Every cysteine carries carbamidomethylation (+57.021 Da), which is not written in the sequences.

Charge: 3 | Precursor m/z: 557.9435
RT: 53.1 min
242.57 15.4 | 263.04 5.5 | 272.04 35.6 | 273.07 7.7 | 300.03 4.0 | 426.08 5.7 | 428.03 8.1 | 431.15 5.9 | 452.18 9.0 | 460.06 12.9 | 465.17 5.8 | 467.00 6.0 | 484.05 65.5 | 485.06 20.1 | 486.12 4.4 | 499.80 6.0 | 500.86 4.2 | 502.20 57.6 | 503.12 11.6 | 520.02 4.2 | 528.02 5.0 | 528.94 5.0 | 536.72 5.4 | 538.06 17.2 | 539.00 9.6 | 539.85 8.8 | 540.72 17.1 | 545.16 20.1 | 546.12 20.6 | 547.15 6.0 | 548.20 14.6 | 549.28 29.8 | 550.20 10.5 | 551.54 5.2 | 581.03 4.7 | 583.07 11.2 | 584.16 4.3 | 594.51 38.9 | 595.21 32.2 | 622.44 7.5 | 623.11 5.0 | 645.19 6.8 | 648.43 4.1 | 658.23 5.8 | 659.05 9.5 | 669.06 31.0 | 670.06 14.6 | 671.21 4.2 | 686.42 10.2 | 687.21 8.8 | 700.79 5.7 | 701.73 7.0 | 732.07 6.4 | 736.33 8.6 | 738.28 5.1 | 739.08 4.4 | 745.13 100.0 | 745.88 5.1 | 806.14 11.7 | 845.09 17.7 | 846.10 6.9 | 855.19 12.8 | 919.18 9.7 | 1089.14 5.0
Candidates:
- AEVGAGALPYCVPDPR	very high
Modifications: only the fixed ones
Share of listed intensity explained: 39%
Cleavages seen: 9 of 15
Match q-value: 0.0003
Order not fixed by the main ion series: A1-E2, G6-L8, P9-Y10, P13-D14, P15-R16
Fragment matches:
mz,ion
272.04,y2
484.05,y4
242.57,y4^2+
583.07,y5
502.20,y8^2+
658.23,y12^2+
736.33,y14^2+
300.03,b3
428.03,b5
669.06,b8
465.17,b10^2+
545.16,b11^2+
595.21,b12^2+
700.79,b14^2+
538.06,b7-H2O
584.16,y5 iso1
670.06,b8 iso1

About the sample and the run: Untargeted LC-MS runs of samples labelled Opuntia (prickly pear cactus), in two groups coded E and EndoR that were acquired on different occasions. Digestion protease: trypsin. Fragmentation = CID. Fragment tolerance: 0.5 m/z.